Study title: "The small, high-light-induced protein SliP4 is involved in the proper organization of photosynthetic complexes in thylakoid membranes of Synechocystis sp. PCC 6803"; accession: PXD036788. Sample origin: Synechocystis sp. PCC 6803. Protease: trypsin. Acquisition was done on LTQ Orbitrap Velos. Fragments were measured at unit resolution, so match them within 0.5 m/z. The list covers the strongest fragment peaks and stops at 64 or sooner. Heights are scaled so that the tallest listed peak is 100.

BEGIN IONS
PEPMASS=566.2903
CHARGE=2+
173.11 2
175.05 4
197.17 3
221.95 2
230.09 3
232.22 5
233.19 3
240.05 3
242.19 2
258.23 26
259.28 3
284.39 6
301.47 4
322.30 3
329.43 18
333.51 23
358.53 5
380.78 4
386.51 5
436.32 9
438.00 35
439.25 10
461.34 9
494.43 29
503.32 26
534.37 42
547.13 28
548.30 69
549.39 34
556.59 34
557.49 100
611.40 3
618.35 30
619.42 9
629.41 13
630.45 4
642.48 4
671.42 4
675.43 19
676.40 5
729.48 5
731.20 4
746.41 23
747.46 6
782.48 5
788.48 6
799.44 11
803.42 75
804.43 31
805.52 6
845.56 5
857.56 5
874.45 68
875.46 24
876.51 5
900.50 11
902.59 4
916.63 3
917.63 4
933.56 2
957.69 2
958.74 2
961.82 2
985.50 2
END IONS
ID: SGIAGQDGLTGR
Conf.: very strong
Formula: C45H78N16O18 | Precursor error: -1.7 ppm | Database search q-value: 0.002 | Protein match: Slr1940 protein (slr1940, P74500) | Protein positions: 221-232 | Stretches of unproven order: S1-G2, G8-L9
Ion assignments: precursor-H2O 2+ = 557.49, y8 = 803.42, y9 = 874.45, y9 2+ = 438.00, y8 isotope = 804.43, y6 = 618.35, y10 2+ = 494.43, b3 = 258.23, y5 = 503.32, y9 isotope = 875.46, y7 = 746.41, b7 = 629.41, b10 = 900.50, b9 = 799.44, y6 isotope = 619.42, y7 isotope = 747.46, y2 = 232.22, y7-NH3 = 729.48, b9-NH3 = 782.48, y1 = 175.05, b7 isotope = 630.45, b7-H2O = 611.40